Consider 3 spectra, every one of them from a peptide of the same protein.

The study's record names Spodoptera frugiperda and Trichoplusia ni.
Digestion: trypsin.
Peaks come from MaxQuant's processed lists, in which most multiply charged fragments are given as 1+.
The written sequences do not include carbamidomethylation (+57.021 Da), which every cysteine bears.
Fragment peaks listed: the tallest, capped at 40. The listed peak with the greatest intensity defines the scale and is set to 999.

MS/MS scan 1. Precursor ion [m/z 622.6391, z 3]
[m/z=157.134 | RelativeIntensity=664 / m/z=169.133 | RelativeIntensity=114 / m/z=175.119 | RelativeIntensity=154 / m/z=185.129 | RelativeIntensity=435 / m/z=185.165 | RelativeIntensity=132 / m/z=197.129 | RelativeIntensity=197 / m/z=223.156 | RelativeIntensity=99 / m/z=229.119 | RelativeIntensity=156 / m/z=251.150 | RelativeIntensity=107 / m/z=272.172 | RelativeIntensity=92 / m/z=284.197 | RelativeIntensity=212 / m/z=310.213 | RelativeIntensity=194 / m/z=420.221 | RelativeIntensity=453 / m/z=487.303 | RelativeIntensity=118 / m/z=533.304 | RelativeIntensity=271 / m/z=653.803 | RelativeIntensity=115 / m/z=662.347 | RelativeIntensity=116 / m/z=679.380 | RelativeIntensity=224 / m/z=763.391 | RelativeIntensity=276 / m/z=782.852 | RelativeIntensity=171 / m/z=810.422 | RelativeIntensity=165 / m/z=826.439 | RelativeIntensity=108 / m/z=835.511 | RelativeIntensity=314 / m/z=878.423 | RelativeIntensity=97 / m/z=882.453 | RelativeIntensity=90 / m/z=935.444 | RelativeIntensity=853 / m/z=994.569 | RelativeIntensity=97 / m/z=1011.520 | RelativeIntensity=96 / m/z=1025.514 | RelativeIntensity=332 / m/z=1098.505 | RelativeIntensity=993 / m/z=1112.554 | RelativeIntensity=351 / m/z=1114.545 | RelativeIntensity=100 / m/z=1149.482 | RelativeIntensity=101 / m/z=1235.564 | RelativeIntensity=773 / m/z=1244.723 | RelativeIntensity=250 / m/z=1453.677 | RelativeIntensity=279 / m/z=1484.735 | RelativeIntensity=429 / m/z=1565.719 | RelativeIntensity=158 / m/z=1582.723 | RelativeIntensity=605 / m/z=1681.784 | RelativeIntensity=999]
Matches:
#1 ALVEFAHYGDTEISASR, 99%
Peak labels: a2 = 157.134; y1 = 175.119; b2 = 185.129; internal VE = 229.119; b3 = 284.197; y4 = 420.221; y5 = 533.304; y12^2 = 653.803; y6 = 662.347; y7 = 763.391; y14-H2O^2 = 782.852; y8 = 878.423; y9 = 935.444; y10 = 1098.505; y11 = 1235.564; y13 = 1453.677; y14 = 1582.723; y15 = 1681.784

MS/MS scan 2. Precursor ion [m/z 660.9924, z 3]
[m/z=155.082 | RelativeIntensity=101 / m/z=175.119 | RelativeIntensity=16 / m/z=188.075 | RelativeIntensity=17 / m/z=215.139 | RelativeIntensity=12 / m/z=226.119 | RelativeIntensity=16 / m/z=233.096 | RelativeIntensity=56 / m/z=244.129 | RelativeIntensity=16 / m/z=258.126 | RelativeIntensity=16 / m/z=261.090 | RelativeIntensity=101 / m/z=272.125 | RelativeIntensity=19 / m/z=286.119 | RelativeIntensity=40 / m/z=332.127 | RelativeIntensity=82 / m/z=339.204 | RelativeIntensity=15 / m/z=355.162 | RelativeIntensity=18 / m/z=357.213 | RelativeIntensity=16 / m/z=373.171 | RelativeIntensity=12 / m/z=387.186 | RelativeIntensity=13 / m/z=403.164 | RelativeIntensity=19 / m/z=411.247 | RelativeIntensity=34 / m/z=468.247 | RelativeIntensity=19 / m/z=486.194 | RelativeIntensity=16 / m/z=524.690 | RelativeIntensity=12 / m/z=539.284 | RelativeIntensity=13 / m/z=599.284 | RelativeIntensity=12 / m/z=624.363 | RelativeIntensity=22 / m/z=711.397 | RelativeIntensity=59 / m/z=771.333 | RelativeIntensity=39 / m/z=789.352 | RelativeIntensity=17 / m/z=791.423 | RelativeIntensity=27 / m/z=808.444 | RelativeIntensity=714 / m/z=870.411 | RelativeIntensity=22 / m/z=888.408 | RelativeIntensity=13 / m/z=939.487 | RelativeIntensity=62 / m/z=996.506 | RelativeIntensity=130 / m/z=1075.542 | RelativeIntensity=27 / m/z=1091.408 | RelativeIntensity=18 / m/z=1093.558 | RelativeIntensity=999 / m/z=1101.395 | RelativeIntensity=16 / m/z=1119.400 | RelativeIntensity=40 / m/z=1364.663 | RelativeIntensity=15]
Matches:
#1 MEAATLDGVPGMPSNVHVR, 99%
Peak labels: internal PG = 155.082; y1 = 175.119; internal TL = 215.139; internal AAT-H2O = 226.119; a2 = 233.096; internal AAT = 244.129; b2 = 261.090; internal EAA = 272.125; b3 = 332.127; internal AATL = 357.213; internal EAAT = 373.171; internal TLDG = 387.186; b4 = 403.164; y3 = 411.247; b6-H2O = 599.284; y5 = 624.363; y6 = 711.397; b8-H2O = 771.333; b8 = 789.352; y7-NH3 = 791.423; y7 = 808.444; b9-H2O = 870.411; b9 = 888.408; y8 = 939.487; y9 = 996.506; y10-H2O = 1075.542; y10 = 1093.558; y13 = 1364.663

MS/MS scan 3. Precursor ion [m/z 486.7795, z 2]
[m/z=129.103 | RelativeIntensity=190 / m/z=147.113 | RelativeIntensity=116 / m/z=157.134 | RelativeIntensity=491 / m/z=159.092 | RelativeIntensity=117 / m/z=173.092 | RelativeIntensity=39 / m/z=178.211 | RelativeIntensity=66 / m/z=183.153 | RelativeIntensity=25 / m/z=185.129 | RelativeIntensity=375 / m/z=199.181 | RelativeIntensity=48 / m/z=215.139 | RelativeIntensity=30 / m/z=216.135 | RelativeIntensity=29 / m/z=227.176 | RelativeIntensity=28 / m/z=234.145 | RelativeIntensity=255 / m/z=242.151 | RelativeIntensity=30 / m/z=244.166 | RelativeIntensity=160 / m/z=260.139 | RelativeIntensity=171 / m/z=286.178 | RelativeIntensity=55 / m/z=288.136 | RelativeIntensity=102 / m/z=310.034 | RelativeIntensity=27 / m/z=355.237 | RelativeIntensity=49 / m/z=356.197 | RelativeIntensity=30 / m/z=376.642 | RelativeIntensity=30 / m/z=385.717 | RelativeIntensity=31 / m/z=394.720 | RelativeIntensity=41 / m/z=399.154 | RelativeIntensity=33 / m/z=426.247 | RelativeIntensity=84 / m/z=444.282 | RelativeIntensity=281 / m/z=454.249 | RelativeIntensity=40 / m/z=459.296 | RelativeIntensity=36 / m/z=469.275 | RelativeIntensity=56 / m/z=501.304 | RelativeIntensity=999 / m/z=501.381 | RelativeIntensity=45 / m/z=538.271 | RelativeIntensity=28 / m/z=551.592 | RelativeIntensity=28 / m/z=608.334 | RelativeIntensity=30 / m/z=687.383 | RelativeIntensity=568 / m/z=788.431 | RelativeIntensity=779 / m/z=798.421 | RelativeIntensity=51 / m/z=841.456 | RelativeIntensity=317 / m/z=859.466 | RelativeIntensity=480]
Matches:
#1 LATWGPLSK, 99%
Peak labels: y1-H2O = 129.103; y1 = 147.113; a2 = 157.134; immonium W = 159.092; internal AT = 173.092; b2 = 185.129; y2-H2O = 216.135; y2 = 234.145; y5-H2O^2 = 242.151; internal TW-CO = 260.139; b3 = 286.178; internal TW = 288.136; y7-H2O^2 = 385.717; y7^2 = 394.720; y4 = 444.282; b4-H2O = 454.249; y5 = 501.304; y6 = 687.383; y7 = 788.431; y8-H2O = 841.456; y8 = 859.466

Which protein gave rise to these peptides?
protein-tyrosine-phosphatase (LOC113497970, A0A7E5VZB1, Trichoplusia ni).

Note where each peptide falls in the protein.
MEAATLDGVPGMPSNVHVR (435-453), LATWGPLSK (495-503), ALVEFAHYGDTEISASR (1167-1183).

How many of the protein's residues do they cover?
covered=45; length=1475 residues; coverage=3%